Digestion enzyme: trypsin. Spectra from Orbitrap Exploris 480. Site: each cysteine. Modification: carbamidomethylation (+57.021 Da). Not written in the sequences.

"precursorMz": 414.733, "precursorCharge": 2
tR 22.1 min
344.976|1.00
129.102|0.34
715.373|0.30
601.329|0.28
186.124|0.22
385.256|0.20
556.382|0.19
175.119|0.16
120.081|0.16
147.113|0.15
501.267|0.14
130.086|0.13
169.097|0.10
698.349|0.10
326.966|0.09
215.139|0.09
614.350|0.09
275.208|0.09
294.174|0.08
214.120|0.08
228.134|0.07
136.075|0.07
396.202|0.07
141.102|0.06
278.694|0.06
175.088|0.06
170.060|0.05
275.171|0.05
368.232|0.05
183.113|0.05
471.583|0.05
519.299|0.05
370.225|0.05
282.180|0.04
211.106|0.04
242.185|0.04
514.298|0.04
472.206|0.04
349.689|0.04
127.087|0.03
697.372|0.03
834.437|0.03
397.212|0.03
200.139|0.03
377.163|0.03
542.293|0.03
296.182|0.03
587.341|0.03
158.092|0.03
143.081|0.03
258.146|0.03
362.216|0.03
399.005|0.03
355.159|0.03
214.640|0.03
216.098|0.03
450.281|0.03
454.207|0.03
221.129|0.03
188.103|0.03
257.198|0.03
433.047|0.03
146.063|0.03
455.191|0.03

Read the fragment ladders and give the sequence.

The 2+ precursor ion, m/z 414.733, has neutral mass 827.451 Da.

y series, C-terminal end first, starting from the mass of water plus a proton (19.018):
y1 175.119: +156.101 = R
y3 385.256: +210.137 = a gap that may be L/I + P (this step gives no order)
y4 514.298: +129.042 = E
y5 601.329: +87.031 = S
y6 715.373: +114.044 = N
From the last y ion to the whole peptide (MH+): 113.09 = L/I

Putting the steps together: LNSE(210.137 Da)R. This is not a full sequence. L stands for leucine or isoleucine, which have the same mass.

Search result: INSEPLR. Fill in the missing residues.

The gap of 210.137 is PL, calculated 210.137.
Calculated mass 827.450 Da; observed 827.451 Da.

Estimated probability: 99%
Peak labels:
m/z 175.119: y1
m/z 385.256: y3
m/z 514.298: y4
m/z 601.329: y5
m/z 715.373: y6
m/z 228.134: b2
m/z 158.092: y1-NH3
m/z 368.232: y3-NH3
m/z 698.349: y6-NH3
m/z 211.106: b2-NH3
m/z 200.139: a2